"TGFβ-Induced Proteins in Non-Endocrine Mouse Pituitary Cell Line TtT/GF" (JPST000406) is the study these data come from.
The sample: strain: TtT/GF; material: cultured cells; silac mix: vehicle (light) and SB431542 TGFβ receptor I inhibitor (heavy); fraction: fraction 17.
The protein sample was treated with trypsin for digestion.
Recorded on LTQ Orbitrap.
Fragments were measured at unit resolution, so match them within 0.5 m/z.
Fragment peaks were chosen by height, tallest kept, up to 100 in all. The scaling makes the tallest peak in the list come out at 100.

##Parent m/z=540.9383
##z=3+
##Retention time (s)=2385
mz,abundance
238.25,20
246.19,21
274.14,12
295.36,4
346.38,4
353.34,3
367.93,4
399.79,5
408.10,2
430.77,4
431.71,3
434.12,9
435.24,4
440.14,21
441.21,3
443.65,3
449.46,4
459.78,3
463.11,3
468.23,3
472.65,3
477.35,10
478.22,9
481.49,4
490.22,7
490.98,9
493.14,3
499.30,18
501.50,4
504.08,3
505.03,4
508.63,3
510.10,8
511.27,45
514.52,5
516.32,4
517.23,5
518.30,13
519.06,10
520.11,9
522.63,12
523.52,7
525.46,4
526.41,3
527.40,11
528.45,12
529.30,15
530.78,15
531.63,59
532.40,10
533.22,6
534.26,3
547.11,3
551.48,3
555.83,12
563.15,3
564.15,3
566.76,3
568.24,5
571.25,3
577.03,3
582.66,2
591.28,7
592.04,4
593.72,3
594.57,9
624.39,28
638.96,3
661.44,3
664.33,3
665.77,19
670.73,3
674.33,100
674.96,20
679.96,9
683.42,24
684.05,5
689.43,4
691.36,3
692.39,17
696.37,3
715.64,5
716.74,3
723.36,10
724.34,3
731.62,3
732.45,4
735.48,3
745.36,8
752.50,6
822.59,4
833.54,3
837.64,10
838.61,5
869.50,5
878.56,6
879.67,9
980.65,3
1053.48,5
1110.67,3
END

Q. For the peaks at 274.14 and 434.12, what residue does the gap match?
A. Gap 159.98: cysteine (C) with carbamidomethylation, residue mass 160.03.

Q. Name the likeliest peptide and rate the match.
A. C[+57.0215]IC[+57.0215]K[+6.0201]PGFQLASDGR[+6.0201] [almost certain, 99%]

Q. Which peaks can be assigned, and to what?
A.
m/z 238.25: y_2
m/z 246.19: a_2
m/z 274.14: b_2
m/z 434.12: b_3
m/z 440.14: y_4
m/z 441.21: y_4 M+1
m/z 499.30: b_8^2
m/z 511.27: y_5
m/z 518.30: y_10-H2O^2
m/z 527.40: y_10^2
m/z 555.83: b_9^2
m/z 568.24: b_4
m/z 591.28: b_10^2
m/z 594.57: y_11^2
m/z 624.39: y_6
m/z 674.33: y_12^2
m/z 683.42: b_12-H2O^2
m/z 692.39: b_12^2
m/z 752.50: y_7
m/z 869.50: b_7
m/z 1053.48: y_10
m/z 1110.67: b_9